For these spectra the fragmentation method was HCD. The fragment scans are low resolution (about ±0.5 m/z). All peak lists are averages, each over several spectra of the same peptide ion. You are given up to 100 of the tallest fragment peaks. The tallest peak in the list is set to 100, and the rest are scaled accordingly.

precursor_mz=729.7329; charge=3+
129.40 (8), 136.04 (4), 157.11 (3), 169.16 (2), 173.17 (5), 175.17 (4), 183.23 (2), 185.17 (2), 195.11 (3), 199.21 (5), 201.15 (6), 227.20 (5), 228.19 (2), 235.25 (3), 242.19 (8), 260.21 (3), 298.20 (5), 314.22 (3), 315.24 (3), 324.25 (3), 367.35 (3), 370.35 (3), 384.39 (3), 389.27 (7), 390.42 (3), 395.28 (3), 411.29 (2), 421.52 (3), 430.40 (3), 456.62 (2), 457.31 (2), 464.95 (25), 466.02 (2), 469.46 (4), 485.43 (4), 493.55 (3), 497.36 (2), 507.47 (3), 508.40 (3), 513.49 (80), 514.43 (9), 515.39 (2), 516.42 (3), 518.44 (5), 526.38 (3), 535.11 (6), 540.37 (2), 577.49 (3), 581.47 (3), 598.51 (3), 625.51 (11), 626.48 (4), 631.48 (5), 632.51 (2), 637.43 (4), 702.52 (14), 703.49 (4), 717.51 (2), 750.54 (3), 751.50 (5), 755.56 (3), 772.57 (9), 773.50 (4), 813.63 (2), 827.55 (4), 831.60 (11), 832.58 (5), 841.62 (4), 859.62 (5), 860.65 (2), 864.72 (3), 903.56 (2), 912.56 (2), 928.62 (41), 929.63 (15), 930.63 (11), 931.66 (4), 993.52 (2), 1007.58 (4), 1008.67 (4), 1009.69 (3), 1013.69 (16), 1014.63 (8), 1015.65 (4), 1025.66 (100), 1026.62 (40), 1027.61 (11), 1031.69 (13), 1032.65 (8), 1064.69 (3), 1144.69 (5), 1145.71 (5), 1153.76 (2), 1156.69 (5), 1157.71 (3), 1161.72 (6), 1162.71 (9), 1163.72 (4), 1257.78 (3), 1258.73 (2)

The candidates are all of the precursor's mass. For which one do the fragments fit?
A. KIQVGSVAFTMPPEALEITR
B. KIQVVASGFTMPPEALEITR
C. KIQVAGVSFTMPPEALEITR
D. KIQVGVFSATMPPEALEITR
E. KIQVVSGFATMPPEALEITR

D (KIQVGVFSATMPPEALEITR).

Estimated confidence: 99%
Labelled peaks: y1 at 175.17, y3 at 389.27, y4 at 518.44, y5 at 631.48, y6 at 702.52, y7 at 831.60, y8 at 928.62, y8++ at 464.95, y9 at 1025.66, y9++ at 513.49, y10 at 1156.69, y11 at 1257.78, b2 at 242.19, b3 at 370.35, b4 at 469.46, b5 at 526.38, b6 at 625.51, b7 at 772.57, b8 at 859.62, b10 at 1031.69, b10++ at 516.42, b11 at 1162.71, y9-NH3 at 1008.67, b7-NH3 at 755.56, b8-H2O at 841.62, b10-H2O at 1013.69, b11-H2O at 1144.69, y3 M+1 at 390.42, b6 M+1 at 626.48, y5 M+1 at 632.51, y6 M+1 at 703.49, b7 M+1 at 773.50, y7 M+1 at 832.58, b8 M+1 at 860.65, y8 M+1 at 929.63, y9-NH3 M+1 at 1009.69, b10-H2O M+1 at 1014.63, y9 M+1 at 1026.62, b10 M+1 at 1032.65, y10 M+1 at 1157.71, b11 M+1 at 1163.72, y11 M+1 at 1258.73